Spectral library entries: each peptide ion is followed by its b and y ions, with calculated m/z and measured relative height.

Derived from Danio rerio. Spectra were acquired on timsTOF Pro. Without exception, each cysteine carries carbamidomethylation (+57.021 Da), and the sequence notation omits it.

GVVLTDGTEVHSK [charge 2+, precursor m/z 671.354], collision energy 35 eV
234.145=30 (y2)
256.166=28 (b3)
369.250=27 (b4)
371.204=100 (y3)
470.272=38 (y4)
470.297=40 (b5)
585.324=45 (b6)
599.315=36 (y5)
757.384=47 (y7)
872.411=47 (y8)
971.504=11 (b10)
973.458=25 (y9)
1086.543=21 (y10)
1108.563=19 (b11)

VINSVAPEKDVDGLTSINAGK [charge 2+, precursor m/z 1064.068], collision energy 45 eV
213.160=81 (b2)
275.171=34 (y3)
327.203=35 (b3)
389.214=56 (y4)
414.235=84 (b4)
502.298=36 (y5)
513.303=13 (b5)
584.340=86 (b6)
589.330=70 (y6)
690.378=58 (y7)
803.462=38 (y8)
810.436=58 (b8)
860.484=100 (y9)
938.531=28 (b9)
975.511=22 (y10)
1053.557=27 (b10)
1074.579=13 (y11)
1152.626=35 (b11)
1189.606=22 (y12)
1267.653=14 (b12)
1317.701=33 (y13)
1437.758=36 (b14)
1543.796=47 (y15)

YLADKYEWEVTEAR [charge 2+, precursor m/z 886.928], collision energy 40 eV
246.156=7 (y2)
348.192=69 (b3)
375.199=23 (y3)
463.219=100 (b4)
476.246=69 (y4)
591.314=17 (b5)
704.357=39 (y6)
754.377=7 (b6)
883.420=44 (b7)
890.437=19 (y7)
1019.479=25 (y8)
1069.499=41 (b8)
1182.543=25 (y9)
1198.542=10 (b9)
1496.702=17 (y12)

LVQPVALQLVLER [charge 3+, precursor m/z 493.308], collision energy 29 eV
304.162=29 (y2)
341.218=69 (b3)
417.246=61 (y3)
516.314=100 (y4)
537.340=29 (b5)
608.377=33 (b6)
629.398=77 (y5)
721.461=15 (b7)
757.457=55 (y6)
870.541=60 (y7)
941.578=27 (y8)

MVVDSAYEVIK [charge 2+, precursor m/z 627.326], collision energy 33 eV
231.116=58 (b2)
330.185=50 (b3)
359.265=67 (y3)
445.212=21 (b4)
488.308=52 (y4)
532.244=8 (b5)
651.371=77 (y5)
722.408=19 (y6)
766.344=26 (b7)
809.440=55 (y7)
924.467=100 (y8)
1023.536=53 (y9)
1122.604=8 (y10)